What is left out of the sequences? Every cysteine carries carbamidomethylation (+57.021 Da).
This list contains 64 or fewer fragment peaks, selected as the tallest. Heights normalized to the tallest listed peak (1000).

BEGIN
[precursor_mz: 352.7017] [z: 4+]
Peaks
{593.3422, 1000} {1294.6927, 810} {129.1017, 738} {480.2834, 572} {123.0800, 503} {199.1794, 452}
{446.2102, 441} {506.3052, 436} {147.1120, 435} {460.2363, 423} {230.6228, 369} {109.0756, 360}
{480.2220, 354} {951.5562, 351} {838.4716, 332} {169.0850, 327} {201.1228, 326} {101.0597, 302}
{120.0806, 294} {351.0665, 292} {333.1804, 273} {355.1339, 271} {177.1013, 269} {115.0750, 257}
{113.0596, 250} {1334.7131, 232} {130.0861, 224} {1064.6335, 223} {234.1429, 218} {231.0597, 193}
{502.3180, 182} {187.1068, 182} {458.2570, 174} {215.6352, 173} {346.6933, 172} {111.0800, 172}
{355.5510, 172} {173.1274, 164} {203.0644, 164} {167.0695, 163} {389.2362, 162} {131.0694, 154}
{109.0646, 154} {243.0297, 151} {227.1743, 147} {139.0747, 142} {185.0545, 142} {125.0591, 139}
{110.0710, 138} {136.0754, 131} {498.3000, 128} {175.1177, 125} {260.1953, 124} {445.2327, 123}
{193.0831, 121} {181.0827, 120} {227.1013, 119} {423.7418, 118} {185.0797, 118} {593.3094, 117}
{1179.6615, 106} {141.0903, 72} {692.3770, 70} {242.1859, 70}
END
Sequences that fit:
#1 IDDLIKLHPESK: very strong, 99%
Modifications: none | Chemical formula: C63H106N16O20 | Bond coverage: 8 of 11 | Precursor neutral mass: 1406.778 Da
Peak annotations: y1 147.1120, y2 234.1429, y4 460.2363, y4^2 230.6228, y7 838.4716, y8 951.5562, y9 1064.6335, y9^3 355.5510, y10 1179.6615, y11 1294.6927, y1-H2O 129.1017, y1-NH3 130.0861, a2 201.1228, immonium H 110.0710

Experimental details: The study's record names Homo sapiens and Mus musculus. The peptides come from proteins digested with trypsin. Multiply charged fragments may be listed at their singly charged m/z, since the data were charge-deconvoluted.